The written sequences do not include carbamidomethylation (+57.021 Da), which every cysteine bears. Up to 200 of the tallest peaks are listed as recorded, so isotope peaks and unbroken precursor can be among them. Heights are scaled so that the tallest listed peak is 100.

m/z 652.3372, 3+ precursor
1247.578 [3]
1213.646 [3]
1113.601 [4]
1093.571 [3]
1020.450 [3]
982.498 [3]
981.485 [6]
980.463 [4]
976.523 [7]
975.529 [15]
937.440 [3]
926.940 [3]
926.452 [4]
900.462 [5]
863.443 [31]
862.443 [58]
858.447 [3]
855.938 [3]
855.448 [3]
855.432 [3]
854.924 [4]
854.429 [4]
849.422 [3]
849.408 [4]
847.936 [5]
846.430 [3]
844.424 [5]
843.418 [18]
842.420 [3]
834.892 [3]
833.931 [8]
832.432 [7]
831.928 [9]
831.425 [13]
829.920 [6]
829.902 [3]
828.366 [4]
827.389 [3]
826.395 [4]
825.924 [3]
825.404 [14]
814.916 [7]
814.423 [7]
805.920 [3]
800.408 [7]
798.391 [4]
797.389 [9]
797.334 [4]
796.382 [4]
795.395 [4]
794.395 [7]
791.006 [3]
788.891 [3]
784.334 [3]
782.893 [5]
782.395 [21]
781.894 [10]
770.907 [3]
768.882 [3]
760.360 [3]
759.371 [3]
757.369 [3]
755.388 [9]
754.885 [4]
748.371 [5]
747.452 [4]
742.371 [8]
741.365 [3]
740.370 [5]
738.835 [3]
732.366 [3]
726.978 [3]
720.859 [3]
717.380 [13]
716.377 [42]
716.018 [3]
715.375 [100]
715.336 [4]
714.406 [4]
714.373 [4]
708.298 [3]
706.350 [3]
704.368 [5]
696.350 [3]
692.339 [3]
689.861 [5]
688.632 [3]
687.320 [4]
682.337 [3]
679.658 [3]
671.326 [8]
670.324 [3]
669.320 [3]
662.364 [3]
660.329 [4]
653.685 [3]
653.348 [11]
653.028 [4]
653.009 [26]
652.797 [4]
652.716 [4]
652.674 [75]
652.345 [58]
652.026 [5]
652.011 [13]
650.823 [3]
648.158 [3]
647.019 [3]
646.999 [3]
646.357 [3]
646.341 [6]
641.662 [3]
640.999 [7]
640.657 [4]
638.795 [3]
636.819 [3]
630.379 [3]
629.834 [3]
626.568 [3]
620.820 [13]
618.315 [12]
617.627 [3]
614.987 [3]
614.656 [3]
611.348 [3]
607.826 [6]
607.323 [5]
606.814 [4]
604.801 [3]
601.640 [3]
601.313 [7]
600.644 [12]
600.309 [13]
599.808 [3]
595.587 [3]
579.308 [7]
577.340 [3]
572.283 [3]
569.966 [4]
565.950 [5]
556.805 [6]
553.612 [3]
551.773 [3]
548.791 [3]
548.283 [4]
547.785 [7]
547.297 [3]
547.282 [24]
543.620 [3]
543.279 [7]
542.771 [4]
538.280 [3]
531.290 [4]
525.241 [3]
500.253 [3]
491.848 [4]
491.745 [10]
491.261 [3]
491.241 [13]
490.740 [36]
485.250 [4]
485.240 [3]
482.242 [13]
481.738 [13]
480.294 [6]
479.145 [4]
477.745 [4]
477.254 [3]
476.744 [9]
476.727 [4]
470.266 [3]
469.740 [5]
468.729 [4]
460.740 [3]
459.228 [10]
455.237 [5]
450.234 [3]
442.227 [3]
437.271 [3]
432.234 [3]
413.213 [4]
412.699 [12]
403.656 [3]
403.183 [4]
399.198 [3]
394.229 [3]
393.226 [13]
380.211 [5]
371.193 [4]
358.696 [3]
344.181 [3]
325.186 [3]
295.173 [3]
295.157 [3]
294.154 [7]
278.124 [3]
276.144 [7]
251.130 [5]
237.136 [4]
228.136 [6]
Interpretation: GVHVWYTHLFPSDQLR [99%]
PTMs: none
Chemical formula: C92H131N25O23
Explained intensity: 43%
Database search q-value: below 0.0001
Observed mass: 1953.990 Da
Peak labels: int(VH) at 237.136, b3-18 at 276.144, b3 at 294.154, b3 isotope at 295.157, b4 at 393.226, b4 isotope at 394.229, b7-18^2+ at 413.213, b8-18^2+ at 481.738, b8-18^2+ isotope at 482.242, b8^2+ at 490.740, b8^2+ isotope at 491.241, b8^2+ 2nd isotope at 491.745, y4 at 531.290, b9-18^2+ at 538.280, b9^2+ at 547.282, b9^2+ isotope at 547.785, b9^2+ 2nd isotope at 548.283, y9^2+ at 556.805, b5 at 579.308, y5-18 at 600.309, y5-18 isotope at 601.313, y10^2+ at 607.323, y10^2+ isotope at 607.826, y5 at 618.315, b10^2+ at 620.820, parent-18^3+ at 646.341, b11-18^2+ at 660.329, a6 at 714.373, y6 at 715.375, y6 isotope at 716.377, y6 2nd isotope at 717.380, b6 at 742.371, y12^2+ at 781.894, b7-18 at 825.404, y13^2+ at 831.425, y13^2+ isotope at 831.928, y13^2+ 2nd isotope at 832.432, b7 at 843.418, b7 isotope at 844.424, y7 at 862.443, y7 isotope at 863.443, y8 at 975.529, b8 at 980.463, b9 at 1093.571, y10 at 1213.646

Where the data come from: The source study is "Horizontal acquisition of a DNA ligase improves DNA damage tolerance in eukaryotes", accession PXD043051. The sample derives from Adineta vaga. Conditions of this sample: material: whole animal soluble protein extract. Proteins were cut into peptides with trypsin. The peptides were measured on timsTOF Pro.